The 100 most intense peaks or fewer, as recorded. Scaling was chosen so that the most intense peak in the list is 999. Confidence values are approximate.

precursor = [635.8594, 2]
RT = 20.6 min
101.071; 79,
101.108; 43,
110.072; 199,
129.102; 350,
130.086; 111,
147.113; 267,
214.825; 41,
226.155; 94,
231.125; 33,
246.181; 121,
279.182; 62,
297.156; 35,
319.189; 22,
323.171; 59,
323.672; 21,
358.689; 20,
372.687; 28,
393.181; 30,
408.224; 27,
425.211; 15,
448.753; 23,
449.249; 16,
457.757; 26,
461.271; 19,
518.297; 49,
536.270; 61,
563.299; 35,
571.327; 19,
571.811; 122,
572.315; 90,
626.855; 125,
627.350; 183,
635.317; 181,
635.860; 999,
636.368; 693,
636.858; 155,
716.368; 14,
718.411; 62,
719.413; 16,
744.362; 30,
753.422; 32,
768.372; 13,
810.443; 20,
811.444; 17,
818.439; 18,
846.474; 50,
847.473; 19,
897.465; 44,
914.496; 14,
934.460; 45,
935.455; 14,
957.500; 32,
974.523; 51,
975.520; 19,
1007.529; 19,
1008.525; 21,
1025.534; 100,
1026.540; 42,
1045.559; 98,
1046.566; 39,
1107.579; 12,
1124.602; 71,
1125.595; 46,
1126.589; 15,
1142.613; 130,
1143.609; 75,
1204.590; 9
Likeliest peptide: KPAQQSLGSQVK
Probability: 99%
Competing matches: n/a
Chemical formula: C54H95N17O18
Monoisotopic mass: 1269.7041 Da
Matched intensity: 68%
From protein: Homeobox protein CDX-2 (Cdx2, P43241)
What each peak is: 635.860 (p^2), 129.102 (y1-H2O), 147.113 (y1), 627.350 (p-NH3^2), 1142.613 (y11), 626.855 (p-H2O^2), 571.811 (y11^2), 246.181 (y2), 130.086 (y1-NH3), 1025.534 (b10), 1045.559 (y10), 226.155 (b2), 572.315 (y11^2+i), 101.071 (imm(Q)), 1143.609 (y11+i), 1124.602 (b11), 279.182 (b3-H2O), 718.411 (y7), 974.523 (y9), 846.474 (y8), 518.297 (y5), 1125.595 (b11+i), 897.465 (b9), 101.108 (a1), 1026.540 (b10+i), 1046.566 (y10+i), 563.299 (y11-NH3^2), 297.156 (internal-PAQ), 753.422 (b7), 957.500 (y9-NH3), 408.224 (b4-NH3), 1008.525 (b10-NH3), 810.443 (b8), 1007.529 (b10-H2O), 461.271 (y4), 847.473 (y8+i), 975.520 (y9+i), 811.444 (b8+i), 449.249 (b9^2), 719.413 (y7+i), 425.211 (internal-PAQQ), 1107.579 (b11-NH3)

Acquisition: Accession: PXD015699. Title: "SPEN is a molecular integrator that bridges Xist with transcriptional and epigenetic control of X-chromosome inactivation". Organism: Mus musculus. Recorded for this sample: material: nuclear extract; extract: GFP-trap immunoprecipitate. The peptides result from digestion with trypsin. Fragmentation was carried out by HCD, with Q Exactive HF-X as the instrument.